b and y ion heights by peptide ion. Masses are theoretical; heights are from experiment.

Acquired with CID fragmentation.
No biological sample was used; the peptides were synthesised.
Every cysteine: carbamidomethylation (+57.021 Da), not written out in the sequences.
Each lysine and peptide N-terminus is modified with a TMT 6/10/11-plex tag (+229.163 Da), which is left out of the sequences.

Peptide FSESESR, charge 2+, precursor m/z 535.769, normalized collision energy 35
mz 175.119 intens 5.0 "y1", mz 262.151 intens 75.0 "y2", mz 377.239 intens 7.0 "b1", mz 391.194 intens 2.0 "y3", mz 464.271 intens 4.0 "b2"
mz 478.226 intens 18.0 "y4", mz 593.313 intens 20.0 "b3", mz 607.268 intens 1.0 "y5", mz 680.345 intens 10.0 "b4", mz 694.300 intens 9.0 "y6"
mz 809.388 intens 100.0 "b5", mz 896.420 intens 11.0 "b6"

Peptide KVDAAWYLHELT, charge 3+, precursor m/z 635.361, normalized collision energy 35
mz 401.265 intens 35.0 "b3^2", mz 472.302 intens 5.0 "b5^2", mz 499.251 intens 5.0 "y4", mz 565.342 intens 15.0 "b6^2", mz 646.874 intens 45.0 "b7^2"
mz 703.416 intens 100.0 "b8^2", mz 771.945 intens 20.0 "b9^2", mz 836.467 intens 5.0 "b10^2"

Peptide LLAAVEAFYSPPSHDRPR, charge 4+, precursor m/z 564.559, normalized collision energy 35
mz 321.170 intens 2.0 "y8^3", mz 350.181 intens 27.0 "y9^3", mz 428.273 intens 2.0 "y3", mz 432.725 intens 3.0 "y7^2", mz 524.768 intens 63.0 "y9^2"
mz 527.375 intens 7.0 "b3", mz 543.300 intens 2.0 "y4", mz 598.413 intens 41.0 "b4", mz 600.632 intens 2.0 "y16^3", mz 606.299 intens 100.0 "y10^2"
mz 679.834 intens 77.0 "y11^2", mz 680.359 intens 69.0 "y5", mz 697.481 intens 28.0 "b5", mz 715.352 intens 35.0 "y12^2", mz 779.873 intens 18.0 "y13^2"
mz 826.524 intens 16.0 "b6", mz 829.408 intens 2.0 "y14^2", mz 897.561 intens 26.0 "b7", mz 1044.629 intens 5.0 "b8"

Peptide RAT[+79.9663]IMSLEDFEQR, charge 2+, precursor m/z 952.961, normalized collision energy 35
mz 303.178 intens 21.0 "y2", mz 386.271 intens 11.0 "b1", mz 412.183 intens 2.0 "y6^2", mz 432.220 intens 4.0 "y3", mz 457.308 intens 5.0 "b2"
mz 512.241 intens 2.0 "y8^2", mz 541.785 intens 12.0 "b7^2", mz 577.761 intens 2.0 "y9^2", mz 579.289 intens 100.0 "y4", mz 606.306 intens 9.0 "b8^2"
mz 634.303 intens 1.0 "y10^2", mz 638.322 intens 4.0 "b3", mz 663.820 intens 7.0 "b9^2", mz 694.315 intens 31.0 "y5", mz 724.810 intens 7.0 "y11^2"
mz 737.354 intens 7.0 "b10^2", mz 751.406 intens 12.0 "b4", mz 760.329 intens 4.0 "y12^2", mz 801.875 intens 10.0 "b11^2", mz 823.358 intens 17.0 "y6"
mz 865.905 intens 31.0 "b12^2", mz 882.447 intens 48.0 "b5", mz 936.442 intens 29.0 "y7", mz 969.479 intens 5.0 "b6", mz 1023.474 intens 23.0 "y8"
mz 1082.563 intens 7.0 "b7", mz 1154.515 intens 50.0 "y9", mz 1211.606 intens 20.0 "b8", mz 1267.599 intens 55.0 "y10", mz 1326.633 intens 46.0 "b9"
mz 1448.613 intens 4.0 "y11", mz 1473.701 intens 3.0 "b10", mz 1519.650 intens 4.0 "y12", mz 1602.744 intens 12.0 "b11", mz 1730.802 intens 8.0 "b12"

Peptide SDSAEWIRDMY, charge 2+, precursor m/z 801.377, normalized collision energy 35
mz 313.122 intens 2.0 "y2", mz 317.202 intens 4.0 "b1", mz 349.171 intens 1.0 "y5^2", mz 432.229 intens 31.0 "b2", mz 519.261 intens 3.0 "b3"
mz 584.250 intens 4.0 "y4", mz 585.766 intens 2.0 "y9^2", mz 587.806 intens 16.0 "b8^2", mz 590.298 intens 9.0 "b4", mz 645.320 intens 100.0 "b9^2"
mz 697.334 intens 13.0 "y5", mz 710.840 intens 51.0 "b10^2", mz 719.341 intens 58.0 "b5", mz 883.413 intens 21.0 "y6", mz 905.420 intens 20.0 "b6"
mz 1012.456 intens 3.0 "y7", mz 1018.504 intens 9.0 "b7", mz 1083.493 intens 3.0 "y8", mz 1170.525 intens 41.0 "y9", mz 1285.552 intens 3.0 "y10"
mz 1289.632 intens 2.0 "b9"